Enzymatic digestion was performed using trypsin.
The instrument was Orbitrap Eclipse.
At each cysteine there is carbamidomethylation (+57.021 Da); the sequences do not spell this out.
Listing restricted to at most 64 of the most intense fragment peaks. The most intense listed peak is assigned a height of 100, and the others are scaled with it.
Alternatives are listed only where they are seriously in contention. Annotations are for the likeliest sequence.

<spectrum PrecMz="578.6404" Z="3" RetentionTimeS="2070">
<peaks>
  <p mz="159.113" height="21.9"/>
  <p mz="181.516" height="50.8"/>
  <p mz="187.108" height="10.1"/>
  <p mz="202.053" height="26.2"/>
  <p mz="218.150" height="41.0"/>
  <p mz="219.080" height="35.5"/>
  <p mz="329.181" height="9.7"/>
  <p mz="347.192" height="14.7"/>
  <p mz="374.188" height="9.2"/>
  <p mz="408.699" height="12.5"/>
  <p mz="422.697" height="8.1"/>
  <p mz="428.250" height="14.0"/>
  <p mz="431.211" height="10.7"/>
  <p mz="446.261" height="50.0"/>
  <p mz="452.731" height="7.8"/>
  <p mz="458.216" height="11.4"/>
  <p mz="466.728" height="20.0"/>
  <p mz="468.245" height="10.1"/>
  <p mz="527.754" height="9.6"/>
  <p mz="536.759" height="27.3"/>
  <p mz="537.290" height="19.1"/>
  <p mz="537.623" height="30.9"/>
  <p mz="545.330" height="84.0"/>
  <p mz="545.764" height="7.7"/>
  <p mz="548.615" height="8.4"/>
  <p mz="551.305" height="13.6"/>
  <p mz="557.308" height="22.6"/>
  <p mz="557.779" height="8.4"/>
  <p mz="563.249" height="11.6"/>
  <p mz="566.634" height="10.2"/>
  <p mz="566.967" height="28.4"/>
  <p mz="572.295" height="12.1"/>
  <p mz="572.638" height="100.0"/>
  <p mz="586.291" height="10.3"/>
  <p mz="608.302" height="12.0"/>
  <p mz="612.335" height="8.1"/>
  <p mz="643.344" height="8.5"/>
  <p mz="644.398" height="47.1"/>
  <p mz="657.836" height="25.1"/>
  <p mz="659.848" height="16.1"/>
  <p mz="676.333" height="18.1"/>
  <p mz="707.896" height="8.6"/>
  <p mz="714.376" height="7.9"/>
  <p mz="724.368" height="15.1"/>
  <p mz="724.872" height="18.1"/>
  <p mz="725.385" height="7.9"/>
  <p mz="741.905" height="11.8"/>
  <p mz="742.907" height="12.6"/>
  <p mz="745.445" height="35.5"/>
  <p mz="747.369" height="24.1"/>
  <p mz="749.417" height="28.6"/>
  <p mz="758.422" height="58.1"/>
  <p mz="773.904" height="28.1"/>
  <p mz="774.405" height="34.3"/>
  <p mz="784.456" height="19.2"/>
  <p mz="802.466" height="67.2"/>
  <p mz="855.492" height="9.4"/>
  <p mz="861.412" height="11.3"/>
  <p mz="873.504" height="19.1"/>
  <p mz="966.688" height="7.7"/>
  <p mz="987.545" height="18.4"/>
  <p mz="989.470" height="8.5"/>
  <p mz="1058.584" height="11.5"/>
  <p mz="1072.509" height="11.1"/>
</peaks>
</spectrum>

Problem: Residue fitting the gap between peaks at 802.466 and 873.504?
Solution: The step is 71.038; alanine (A) has residue mass 71.037 and matches it.

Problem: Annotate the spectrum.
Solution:
ion	m/z
y2	218.150
y3	347.192
y4	446.261
y5	545.330
y6	644.398
y7	745.445
y8	802.466
y9	873.504
y10	987.545
y11	1058.584
y14++	707.896
y15++	758.422
b2	219.080
b5	563.249
b6	676.333
b7	747.369
b7++	374.188
b8	861.412
b8++	431.211
b9++	466.728
b10	989.470
b11++	545.764
y3-H2O	329.181
y4-H2O	428.250
y8-H2O	784.456
y9-H2O	855.492
y15-H2O++	749.417
b6-CH4SO	612.335
b8-NH3++	422.697
b9-NH3++	458.216
b11-H2O	1072.509
b11-H2O++	536.759
b12-H2O++	586.291
prec-CH4SO+++	557.308
prec-H2O+++	572.638

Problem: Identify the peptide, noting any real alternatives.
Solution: AM(ox)TDKIANAGTVVVEAK
Estimated probability: 0.99

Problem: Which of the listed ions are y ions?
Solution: y2, y3, y4, y5, y6, y7, y8, y9, y10, y11, y14 and y15.

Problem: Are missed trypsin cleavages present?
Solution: Cleavage did not occur after K5; the total is 1.

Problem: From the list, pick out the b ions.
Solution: b2, b5, b6, b7, b8, b9, b10 and b11.